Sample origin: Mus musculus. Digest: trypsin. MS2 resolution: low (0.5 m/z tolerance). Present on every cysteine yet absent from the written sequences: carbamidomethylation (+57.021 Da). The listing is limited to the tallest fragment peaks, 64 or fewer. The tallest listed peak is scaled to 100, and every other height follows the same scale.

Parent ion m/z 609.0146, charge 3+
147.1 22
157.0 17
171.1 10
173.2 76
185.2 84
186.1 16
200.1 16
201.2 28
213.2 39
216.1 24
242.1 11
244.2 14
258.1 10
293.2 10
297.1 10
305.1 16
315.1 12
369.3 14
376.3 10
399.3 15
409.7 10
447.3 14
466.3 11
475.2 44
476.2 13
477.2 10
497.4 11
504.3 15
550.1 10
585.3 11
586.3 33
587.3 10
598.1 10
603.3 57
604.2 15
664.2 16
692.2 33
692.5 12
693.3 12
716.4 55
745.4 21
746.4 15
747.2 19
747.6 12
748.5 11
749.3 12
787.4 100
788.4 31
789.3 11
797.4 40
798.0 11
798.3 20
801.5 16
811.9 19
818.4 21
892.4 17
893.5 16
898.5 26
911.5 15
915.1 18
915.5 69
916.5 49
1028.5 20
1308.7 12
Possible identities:
  VIEKAQQIQALQSNVR (90%)
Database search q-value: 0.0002; Taxon: Mus musculus; Order not shown by the fragments: V1-I2, E3-Q7, S13-R16
Peak assignments:
185.2 a2
213.2 b2
399.3 b7(2+)
475.2 y4
476.2 y4 M+1
585.3 y5-18
603.3 y5
604.2 y5 M+1
716.4 y6
787.4 y7
788.4 y7 M+1
797.4 b7
798.0 y14-18(2+)
892.4 b8-18
915.5 y8
916.5 y8 M+1
1028.5 y9